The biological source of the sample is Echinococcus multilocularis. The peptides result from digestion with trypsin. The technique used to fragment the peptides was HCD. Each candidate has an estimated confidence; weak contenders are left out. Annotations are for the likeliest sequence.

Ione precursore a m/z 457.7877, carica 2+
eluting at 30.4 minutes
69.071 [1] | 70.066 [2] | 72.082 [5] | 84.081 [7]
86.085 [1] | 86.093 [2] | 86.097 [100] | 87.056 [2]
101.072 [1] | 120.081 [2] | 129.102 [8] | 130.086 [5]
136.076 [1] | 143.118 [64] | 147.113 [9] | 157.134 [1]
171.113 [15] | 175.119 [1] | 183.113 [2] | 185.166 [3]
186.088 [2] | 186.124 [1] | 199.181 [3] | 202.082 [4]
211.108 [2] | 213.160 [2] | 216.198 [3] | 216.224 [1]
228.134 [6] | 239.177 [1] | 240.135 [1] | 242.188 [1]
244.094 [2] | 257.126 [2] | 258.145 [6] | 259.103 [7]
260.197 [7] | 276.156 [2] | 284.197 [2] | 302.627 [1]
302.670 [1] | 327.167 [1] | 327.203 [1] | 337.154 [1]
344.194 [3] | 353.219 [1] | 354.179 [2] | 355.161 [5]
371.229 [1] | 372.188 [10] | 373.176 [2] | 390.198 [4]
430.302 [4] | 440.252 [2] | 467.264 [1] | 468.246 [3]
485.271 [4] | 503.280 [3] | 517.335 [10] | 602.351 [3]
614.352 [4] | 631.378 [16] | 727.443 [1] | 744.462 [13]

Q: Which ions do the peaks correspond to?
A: y(1) +K (147.113) | y(2) +I (260.197) | y(4) +GL (430.302) | y(5) +S (517.335) | y(6) +N (631.378) | y(7) +L (744.462) | b(2) +GL (171.113) | b(3) +L (284.197) | b(5) +NS (485.271) | y(1)-H2O (129.102) | y(1)-NH3 (130.086) | y(2)-H2O (242.188) | y(6)-NH3 (614.352) | b(5)-H2O (467.264) | b(5)-NH3 (468.246) | a(2) (143.118) | internal-NS (202.082) | internal-LN (228.134) | internal-SGL-H2O (240.135) | internal-SGL (258.145) | internal-NSG (259.103) | internal-SGLI (371.229) | internal-LNSG (372.188) | imm(K-NH3) (84.081) | imm(L/I) (86.097) | imm(N) (87.056)

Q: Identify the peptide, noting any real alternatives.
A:
1) GLLNSGLIK	0.99

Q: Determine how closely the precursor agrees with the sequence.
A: The calculated m/z equals 457.7871; accordingly, the error equals +1.3 ppm.

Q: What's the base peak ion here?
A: Identity of m/z 86.097: imm(L/I) - the immonium ion of leucine or isoleucine.

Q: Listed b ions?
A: b2, b3 and b5.